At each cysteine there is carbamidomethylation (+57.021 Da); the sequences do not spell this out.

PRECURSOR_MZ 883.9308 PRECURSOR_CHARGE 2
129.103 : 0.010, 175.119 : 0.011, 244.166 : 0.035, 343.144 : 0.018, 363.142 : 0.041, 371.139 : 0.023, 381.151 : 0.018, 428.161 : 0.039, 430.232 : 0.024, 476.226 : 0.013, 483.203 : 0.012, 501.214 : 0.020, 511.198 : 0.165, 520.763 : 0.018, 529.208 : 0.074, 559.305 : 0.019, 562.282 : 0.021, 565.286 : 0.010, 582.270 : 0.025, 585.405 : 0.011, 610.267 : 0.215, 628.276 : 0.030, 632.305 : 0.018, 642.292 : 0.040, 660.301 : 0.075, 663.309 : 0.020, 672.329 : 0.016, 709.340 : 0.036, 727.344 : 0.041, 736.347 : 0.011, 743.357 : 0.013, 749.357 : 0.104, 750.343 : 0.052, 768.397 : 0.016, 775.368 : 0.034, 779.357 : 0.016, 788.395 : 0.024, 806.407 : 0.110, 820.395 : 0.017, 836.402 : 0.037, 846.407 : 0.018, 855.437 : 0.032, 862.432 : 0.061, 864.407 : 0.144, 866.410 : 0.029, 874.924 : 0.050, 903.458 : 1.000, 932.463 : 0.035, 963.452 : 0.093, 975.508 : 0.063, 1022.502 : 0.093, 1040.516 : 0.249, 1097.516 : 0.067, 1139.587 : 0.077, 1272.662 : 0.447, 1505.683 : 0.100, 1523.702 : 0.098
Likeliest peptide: CN[Ammonia-loss]LGTVVHPPFSSGSPK - moderate, 70%
Measured neutral mass: 1765.847 Da
Peaks accounted for: 903.46 is y9, 1040.52 is y10, 610.27 is b6-18, 511.20 is b5-18, 864.41 is b8, 806.41 is y8, 1505.68 is b15-18, 1523.70 is b15, 1022.50 is y10-18, 1139.59 is y11, 529.21 is b5, 874.92 is parent-18^2, 727.34 is b7, 428.16 is b4, 244.17 is y2, 628.28 is b6, 788.40 is y8-18, 371.14 is b3, 562.28 is y6, 501.21 is a5, 520.76 is y10^2, 343.14 is a3, 129.10 is y1-18

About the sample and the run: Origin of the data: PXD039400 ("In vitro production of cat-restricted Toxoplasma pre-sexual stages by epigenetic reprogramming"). Species in the dataset: Homo sapiens and Toxoplasma gondii RH. Experimental condition: strain: RH AP2XII-1 mAID / AP2XI-2 mAID; material: infected human foreskin fibroblast cells; genotype: AP2XII-1 and AP2XI-2 conditional double knockdown (auxin-inducible degron); treatment: indole-3-acetic acid (AP2 depletion); time: 48 h; medium: DMEM with 10% fetal bovine serum. Peptides were produced with trypsin as the protease. Note that the instrument was Q Exactive HF.